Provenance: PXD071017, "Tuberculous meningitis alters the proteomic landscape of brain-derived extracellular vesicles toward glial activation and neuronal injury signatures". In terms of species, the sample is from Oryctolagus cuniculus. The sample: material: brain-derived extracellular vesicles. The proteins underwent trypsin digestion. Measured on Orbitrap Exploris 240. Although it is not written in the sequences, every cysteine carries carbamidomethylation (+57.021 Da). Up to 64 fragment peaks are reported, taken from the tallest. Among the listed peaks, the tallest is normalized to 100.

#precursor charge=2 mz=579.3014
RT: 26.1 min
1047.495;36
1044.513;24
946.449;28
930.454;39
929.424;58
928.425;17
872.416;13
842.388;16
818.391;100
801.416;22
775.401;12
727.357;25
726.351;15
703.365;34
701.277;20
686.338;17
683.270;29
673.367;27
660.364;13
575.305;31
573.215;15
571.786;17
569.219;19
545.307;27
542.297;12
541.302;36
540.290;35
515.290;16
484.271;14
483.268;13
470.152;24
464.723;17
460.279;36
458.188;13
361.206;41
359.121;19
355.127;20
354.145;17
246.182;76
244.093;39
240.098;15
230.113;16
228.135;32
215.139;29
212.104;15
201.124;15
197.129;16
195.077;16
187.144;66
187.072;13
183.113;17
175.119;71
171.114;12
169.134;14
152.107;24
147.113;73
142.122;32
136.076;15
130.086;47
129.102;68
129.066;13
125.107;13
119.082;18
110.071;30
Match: INEQQELQR [high]
Mods: none
Chemical formula: C47H80N16O18
Calculated mass: 1156.5836 Da
Error: +4.0 ppm
From protein: Nesprin-1 (SYNE1, U3KP45)
Protein's organism: Oryctolagus cuniculus
Residues the ladder does not order: E6-Q8
Interpreted peaks:
- 175.119: y1
- 545.307: y4
- 673.367: y5
- 801.416: y6
- 930.454: y7
- 1044.513: y8
- 228.135: b2